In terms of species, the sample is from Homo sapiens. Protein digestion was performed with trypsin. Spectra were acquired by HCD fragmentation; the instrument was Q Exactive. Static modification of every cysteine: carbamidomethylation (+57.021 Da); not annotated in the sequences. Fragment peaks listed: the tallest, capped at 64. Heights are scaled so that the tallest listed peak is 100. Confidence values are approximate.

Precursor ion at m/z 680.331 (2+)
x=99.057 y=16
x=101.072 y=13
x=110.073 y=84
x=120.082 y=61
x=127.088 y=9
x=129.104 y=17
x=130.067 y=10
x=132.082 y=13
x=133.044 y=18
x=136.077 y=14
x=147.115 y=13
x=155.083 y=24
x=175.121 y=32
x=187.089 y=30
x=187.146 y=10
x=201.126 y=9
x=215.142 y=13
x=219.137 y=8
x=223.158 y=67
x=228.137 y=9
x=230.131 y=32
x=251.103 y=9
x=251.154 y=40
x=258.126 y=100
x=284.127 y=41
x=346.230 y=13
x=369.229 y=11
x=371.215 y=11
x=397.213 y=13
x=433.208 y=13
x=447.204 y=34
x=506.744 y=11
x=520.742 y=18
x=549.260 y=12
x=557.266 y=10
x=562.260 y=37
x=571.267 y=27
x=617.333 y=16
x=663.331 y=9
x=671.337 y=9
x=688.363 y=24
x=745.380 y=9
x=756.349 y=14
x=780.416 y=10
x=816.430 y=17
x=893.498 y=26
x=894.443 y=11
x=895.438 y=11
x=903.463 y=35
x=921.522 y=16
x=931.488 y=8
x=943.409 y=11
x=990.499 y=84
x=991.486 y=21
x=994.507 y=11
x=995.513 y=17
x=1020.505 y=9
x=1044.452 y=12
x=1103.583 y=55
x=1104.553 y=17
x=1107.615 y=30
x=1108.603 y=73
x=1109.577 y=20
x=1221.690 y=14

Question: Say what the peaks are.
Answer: imm(Q) = 101.072, imm(H) = 110.073, imm(F) = 120.082, a2+ = 127.088, imm(C(cam)) = 133.044, b2+ = 155.083, y2-H2O+ = 201.126, y2+ = 219.137, b3+ = 284.127, b4+ = 397.213, b8++ = 447.204, b9++ = 520.742, b10-H2O++ = 562.260, b10++ = 571.267, b7+ = 756.349

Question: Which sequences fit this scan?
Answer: PGELCAQHFTLS 99%

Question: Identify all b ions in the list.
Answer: b2, b3, b4, b7, b8, b9 and b10.

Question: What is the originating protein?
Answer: Nucleolar complex protein 4 homolog (NOC4L, Q9BVI4), residues 505 to 516.

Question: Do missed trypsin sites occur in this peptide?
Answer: None were missed.